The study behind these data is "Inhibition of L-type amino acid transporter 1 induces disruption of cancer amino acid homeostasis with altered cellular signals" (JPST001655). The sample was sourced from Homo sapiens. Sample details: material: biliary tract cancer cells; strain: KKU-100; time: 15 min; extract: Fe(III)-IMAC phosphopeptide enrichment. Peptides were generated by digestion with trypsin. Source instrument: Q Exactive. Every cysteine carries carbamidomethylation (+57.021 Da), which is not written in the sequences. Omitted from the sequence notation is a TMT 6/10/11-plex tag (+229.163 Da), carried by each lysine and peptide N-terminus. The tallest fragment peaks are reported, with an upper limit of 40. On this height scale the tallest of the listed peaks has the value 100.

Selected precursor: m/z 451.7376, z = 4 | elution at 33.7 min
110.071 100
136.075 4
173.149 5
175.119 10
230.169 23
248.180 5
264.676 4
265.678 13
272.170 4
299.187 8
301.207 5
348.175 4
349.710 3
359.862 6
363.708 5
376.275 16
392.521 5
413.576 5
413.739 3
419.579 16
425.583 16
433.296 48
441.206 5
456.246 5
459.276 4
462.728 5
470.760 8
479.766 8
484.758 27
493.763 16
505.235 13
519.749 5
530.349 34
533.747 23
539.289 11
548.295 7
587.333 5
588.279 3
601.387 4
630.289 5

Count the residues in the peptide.
14 residues in total.

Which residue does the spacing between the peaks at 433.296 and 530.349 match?
Here the gap is 97.053, a match for proline (P) with its residue mass of 97.053.

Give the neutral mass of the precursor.
Using (m/z − 1.00728) × 4, the mass is 1802.921 Da.

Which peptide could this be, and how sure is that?
AARS[Phospho]EGAGGHAPGK
How sure: high

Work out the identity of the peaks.
| m/z | ion |
|---|---|
| 376.275 | y1 |
| 433.296 | y2 |
| 530.349 | y3 |
| 265.678 | y3^2 |
| 601.387 | y4 |
| 301.207 | b1 |
| 264.676 | b3^2 |
| 348.175 | b4^2 |
| 441.206 | b6^2 |
| 505.235 | b8^2 |
| 533.747 | b9^2 |
| 630.289 | y11-NH3^2 |
| 299.187 | b4-H3PO4^2 |
| 363.708 | b5-H3PO4^2 |
| 456.246 | b8-H3PO4^2 |
| 484.758 | b9-H3PO4^2 |
| 110.071 | imm(H) |
| 230.169 | cleaved tag |

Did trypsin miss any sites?
The missed-cleavage count is 1, with no cut after R3.

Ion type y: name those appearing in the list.
y1, y2, y3 and y4.

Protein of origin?
5'-AMP-activated protein kinase subunit beta-2 (PRKAB2, O43741), residues 18 to 31.

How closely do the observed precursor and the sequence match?
We calculate m/z 451.7371, so the error is +1.0 ppm.